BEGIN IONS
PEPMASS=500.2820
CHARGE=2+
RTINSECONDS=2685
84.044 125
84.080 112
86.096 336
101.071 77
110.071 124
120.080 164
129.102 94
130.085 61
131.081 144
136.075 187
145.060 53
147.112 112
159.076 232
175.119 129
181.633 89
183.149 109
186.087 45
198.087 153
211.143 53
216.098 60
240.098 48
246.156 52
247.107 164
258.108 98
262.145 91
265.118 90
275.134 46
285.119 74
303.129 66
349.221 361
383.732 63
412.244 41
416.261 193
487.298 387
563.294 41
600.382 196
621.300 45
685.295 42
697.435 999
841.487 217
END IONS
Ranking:
- ASGSPLAGIAR (99%)
Formula: C42H74N14O14; Matched intensity: 69%; Bond coverage: 8 of 10; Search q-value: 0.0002; Precursor neutral mass: 998.549 Da; Order not shown by the fragments: A1-S2, G8-I9
Matched peaks: 86.096 is immonium L/I | 131.081 is a2 | 145.060 is internal SG | 159.076 is b2 | 175.119 is y1 | 183.149 is internal PL-CO | 198.087 is b3-H2O | 211.143 is internal PL | 216.098 is b3 | 246.156 is y2 | 275.134 is a4 | 285.119 is b4-H2O | 303.129 is b4 | 349.221 is y7^2 | 383.732 is y8-H2O^2 | 412.244 is y9-H2O^2 | 416.261 is y4 | 487.298 is y5 | 600.382 is y6 | 697.435 is y7 | 841.487 is y9

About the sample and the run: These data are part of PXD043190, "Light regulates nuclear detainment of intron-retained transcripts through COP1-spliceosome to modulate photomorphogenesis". The sample originates from Arabidopsis thaliana. The sample: genotype: DCS3 overexpression (HA tag); treatment: immunoprecipitation bait DCS3 (HA tag). Protein digestion was performed with trypsin. Instrument and fragmentation method: Orbitrap Fusion, HCD.